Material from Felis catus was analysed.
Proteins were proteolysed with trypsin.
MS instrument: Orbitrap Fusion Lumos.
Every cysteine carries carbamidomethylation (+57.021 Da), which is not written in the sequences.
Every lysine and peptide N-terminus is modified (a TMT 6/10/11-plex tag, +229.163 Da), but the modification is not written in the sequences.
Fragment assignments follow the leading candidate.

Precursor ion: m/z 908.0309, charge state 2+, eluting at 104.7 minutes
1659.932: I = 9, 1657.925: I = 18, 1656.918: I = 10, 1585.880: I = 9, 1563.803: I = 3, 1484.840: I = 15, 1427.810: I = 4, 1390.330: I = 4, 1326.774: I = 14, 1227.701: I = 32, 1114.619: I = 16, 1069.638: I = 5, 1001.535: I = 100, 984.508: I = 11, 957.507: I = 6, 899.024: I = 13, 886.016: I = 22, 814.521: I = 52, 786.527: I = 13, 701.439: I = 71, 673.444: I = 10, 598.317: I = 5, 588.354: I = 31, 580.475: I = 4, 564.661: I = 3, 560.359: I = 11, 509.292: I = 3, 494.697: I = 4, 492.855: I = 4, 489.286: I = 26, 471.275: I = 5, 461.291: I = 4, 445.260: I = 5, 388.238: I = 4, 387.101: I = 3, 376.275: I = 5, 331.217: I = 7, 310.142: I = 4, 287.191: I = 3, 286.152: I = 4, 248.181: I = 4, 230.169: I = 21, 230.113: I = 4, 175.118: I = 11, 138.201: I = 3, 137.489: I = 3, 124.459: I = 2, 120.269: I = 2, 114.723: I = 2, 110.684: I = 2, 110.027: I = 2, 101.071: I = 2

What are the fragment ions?
175.118 y1 +R, 1001.535 y9, 1114.619 y10 +I, 1227.701 y11 +L, 1326.774 y12 +V, 1427.810 y13 +T, 1484.840 y14 +G, 331.217 b1 +T, 388.238 b2 +G, 489.286 b3 +T, 588.354 b4 +V, 701.439 b5 +L, 814.521 b6 +I, 1069.638 b9 +PGT, 286.152 y2-17, 984.508 y9-17, 471.275 b3-18, 461.291 a3, 560.359 a4, 673.444 a5, 786.527 a6, 899.024 p-18^2, 230.113 TQ internal, 598.317 PGTTQL internal, 101.071 Imm-Q, 230.169 whole tag

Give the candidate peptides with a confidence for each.
TGTVLIPGTTQLTQR
Conf.: confident

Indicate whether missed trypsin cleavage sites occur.
It has none.

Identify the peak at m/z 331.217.
It is b1 at m/z 331.217: the first residue (T), charge 1+.

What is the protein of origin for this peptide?
medium-chain acyl-CoA ligase (ACSM3, A0ABI7Z2V9), residues 143 to 157.